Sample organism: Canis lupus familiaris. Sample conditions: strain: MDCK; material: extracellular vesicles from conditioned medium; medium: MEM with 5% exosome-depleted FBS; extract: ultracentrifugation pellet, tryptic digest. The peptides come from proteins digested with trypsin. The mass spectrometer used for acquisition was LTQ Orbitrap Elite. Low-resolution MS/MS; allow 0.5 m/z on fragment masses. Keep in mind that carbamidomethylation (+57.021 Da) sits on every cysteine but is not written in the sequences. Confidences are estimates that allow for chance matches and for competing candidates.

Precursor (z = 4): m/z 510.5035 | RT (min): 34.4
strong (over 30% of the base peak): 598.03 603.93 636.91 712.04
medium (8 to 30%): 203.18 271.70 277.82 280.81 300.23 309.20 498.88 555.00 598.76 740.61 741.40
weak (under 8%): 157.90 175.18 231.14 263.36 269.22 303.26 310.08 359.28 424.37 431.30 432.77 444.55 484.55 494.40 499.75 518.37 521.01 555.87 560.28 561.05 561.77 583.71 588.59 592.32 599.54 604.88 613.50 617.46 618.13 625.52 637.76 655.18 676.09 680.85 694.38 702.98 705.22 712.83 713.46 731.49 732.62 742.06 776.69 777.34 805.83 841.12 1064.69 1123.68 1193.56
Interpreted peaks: no ion series assigned
Rank 1: unassigned